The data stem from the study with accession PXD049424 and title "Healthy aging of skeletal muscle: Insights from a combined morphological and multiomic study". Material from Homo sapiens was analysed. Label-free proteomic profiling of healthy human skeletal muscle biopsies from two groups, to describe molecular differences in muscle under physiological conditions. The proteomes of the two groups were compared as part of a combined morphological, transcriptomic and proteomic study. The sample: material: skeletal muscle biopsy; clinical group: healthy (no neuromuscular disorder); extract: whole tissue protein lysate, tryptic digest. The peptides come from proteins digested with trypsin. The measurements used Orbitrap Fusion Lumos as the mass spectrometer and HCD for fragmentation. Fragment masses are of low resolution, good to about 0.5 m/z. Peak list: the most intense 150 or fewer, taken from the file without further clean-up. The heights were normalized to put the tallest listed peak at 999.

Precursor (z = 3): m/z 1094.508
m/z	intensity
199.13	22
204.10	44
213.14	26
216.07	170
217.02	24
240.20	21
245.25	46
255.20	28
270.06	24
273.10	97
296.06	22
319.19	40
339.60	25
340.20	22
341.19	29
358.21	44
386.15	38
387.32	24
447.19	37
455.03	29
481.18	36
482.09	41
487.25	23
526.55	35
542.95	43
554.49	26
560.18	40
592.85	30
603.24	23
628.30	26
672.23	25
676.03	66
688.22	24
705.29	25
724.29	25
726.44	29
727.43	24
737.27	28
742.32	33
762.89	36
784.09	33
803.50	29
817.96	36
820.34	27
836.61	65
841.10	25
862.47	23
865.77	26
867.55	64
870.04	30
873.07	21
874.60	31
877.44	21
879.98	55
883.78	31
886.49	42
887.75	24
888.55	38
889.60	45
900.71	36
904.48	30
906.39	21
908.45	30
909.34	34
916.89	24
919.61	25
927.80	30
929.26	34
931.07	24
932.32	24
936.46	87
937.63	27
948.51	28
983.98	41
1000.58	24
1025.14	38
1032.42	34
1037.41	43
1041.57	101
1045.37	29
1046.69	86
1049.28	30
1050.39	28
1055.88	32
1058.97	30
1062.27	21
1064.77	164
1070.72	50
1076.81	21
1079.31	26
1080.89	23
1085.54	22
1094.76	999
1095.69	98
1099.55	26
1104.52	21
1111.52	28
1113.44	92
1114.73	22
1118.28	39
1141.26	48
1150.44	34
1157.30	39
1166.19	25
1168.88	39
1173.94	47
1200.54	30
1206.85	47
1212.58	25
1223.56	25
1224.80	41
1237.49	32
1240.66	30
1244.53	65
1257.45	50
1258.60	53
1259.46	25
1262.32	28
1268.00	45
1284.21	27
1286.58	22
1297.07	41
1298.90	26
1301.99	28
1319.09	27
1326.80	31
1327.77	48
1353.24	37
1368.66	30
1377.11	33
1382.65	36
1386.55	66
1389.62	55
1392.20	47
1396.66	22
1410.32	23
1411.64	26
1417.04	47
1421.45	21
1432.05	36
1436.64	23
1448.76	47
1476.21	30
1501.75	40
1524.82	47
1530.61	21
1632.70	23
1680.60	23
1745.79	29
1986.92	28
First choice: NTGIIEMFMEKLQDEDEGTYTFQLQDGK with an M+1 precursor
Match probability: 75%
Alternative assignments: NTGIIEMFMEKLQ[Deamidated]DEDEGTYTFQLQDGK - 15%
Ions assigned for the leading candidate: y2 (204.10), b2 (216.07), b3 (273.10), y3 (319.19), a4 (358.21), b4 (386.15), y4 (447.19), y5 (560.18), b6 (628.30), y6 (688.22), b7-NH3 (742.32), b8 (906.39), y8 (936.46), b9 (1037.41), y9 (1099.55), y19-H2O(2+) (1113.44), y10 (1200.54), b21(2+) (1223.56), y11 (1257.45), b22(2+) (1297.07), y12-H2O (1368.66), y12 (1386.55), b12-H2O (1389.62), y13 (1501.75), y15 (1745.79), y17 (1986.92)